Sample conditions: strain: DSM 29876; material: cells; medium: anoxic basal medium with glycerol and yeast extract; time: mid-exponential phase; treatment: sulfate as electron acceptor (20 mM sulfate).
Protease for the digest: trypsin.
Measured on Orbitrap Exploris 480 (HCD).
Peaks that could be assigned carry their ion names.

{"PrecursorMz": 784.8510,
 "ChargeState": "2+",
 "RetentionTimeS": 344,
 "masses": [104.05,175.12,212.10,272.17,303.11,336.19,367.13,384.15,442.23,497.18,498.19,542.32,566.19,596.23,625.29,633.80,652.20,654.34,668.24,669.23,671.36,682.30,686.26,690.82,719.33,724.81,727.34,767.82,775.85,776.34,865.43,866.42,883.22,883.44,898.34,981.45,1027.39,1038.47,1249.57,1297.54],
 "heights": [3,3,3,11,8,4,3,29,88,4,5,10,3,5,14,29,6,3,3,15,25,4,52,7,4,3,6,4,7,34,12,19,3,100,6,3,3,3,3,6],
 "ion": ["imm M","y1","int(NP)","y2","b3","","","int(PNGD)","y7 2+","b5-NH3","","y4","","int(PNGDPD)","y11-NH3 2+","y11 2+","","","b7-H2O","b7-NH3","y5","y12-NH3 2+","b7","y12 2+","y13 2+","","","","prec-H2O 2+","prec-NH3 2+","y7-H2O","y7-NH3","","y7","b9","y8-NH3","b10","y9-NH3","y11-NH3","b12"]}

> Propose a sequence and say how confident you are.
MGNPNGDPDENRPR
Est. probability: 99%

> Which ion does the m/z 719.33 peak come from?
The ion y13 2+ accounts for m/z 719.33: the last 13 residues (GNPNGDPDENRPR), charge 2+.

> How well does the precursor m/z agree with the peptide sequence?
The calculated m/z comes out at 784.8472, for an error of +4.9 ppm.

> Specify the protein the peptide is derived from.
CRISPR-associated protein Csh2 (DEACI_0126, A0A8S0XCT7), residues 22 to 35.